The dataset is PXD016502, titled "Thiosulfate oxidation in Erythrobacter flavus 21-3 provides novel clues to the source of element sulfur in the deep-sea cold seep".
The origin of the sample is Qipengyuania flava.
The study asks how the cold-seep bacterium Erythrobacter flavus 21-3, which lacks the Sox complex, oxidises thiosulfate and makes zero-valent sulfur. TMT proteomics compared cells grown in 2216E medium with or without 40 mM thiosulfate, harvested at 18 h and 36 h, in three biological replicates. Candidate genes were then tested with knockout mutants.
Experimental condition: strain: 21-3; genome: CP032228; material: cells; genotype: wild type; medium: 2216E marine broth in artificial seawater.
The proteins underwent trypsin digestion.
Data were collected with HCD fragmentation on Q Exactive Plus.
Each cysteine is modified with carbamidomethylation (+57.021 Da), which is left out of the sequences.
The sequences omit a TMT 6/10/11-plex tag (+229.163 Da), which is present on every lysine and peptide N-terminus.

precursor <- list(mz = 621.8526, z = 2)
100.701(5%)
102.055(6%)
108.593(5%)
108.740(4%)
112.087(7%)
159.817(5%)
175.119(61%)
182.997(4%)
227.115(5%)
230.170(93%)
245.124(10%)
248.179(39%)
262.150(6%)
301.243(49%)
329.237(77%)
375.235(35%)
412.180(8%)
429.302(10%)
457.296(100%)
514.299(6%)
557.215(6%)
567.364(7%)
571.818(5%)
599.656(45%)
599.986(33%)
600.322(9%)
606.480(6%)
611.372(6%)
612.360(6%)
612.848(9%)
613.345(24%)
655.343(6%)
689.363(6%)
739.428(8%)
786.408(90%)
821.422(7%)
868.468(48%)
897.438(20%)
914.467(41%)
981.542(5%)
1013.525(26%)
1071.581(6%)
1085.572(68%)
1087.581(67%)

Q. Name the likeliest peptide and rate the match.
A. {"VQPGAGEISR": 0.99}

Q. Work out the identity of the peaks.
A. [(457.296, "b2"), (230.170, "cleaved tag"), (786.408, "y8"), (329.237, "b1"), (175.119, "y1"), (301.243, "a1"), (868.468, "b7"), (914.467, "y9"), (375.235, "y3"), (613.345, "precursor-NH3²⁺"), (897.438, "y9-NH3"), (245.124, "y2-NH3"), (429.302, "a2"), (612.848, "precursor-H2O²⁺"), (412.180, "int. PGAGE"), (739.428, "b6"), (112.087, "R-NH3 immonium"), (689.363, "y7"), (102.055, "E immonium"), (262.150, "y2"), (611.372, "b4")]

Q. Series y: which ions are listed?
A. y1, y2, y3, y7, y8 and y9.

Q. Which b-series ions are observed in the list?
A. b1, b2, b4, b6 and b7.